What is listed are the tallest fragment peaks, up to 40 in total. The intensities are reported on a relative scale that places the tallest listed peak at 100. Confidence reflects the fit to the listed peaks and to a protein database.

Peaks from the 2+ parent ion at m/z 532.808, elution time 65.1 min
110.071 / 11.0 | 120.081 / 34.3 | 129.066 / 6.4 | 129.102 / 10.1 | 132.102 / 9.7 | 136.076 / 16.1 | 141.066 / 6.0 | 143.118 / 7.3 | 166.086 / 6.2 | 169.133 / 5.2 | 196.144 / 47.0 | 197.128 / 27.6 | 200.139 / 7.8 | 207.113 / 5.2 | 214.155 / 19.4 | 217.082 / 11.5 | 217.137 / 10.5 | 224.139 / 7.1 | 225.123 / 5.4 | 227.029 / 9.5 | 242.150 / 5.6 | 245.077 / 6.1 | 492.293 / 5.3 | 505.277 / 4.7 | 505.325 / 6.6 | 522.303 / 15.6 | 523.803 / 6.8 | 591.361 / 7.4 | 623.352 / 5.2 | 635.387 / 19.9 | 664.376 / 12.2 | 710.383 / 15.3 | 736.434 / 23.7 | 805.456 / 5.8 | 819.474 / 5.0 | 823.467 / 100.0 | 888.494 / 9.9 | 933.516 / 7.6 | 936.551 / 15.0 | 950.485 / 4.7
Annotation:
132.102 y1
522.303 y4
635.387 y5
736.434 y6
823.467 y7
936.551 y8
242.150 b2
933.516 b8
505.277 y4-NH3
805.456 y7-H2O
224.139 b2-H2O
225.123 b2-NH3
214.155 a2
523.803 prec-H2O++
120.081 immonium F
Best candidate: QLSTIRSFL, 99%
Elemental formula: C48H81N13O14
Cleavages seen: 6 of 8
Protein's organism: Homo sapiens
Measured neutral mass: 1063.601 Da
Order not shown by the fragments: R6-F8

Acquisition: Sample species: Homo sapiens. Sample conditions: material: lung tumor tissue; clinical group: non-small cell lung carcinoma; extract: MHC class I immunoprecipitation (W6/32), eluted peptides. Protease digestion: not performed. Instrument: orbitrap.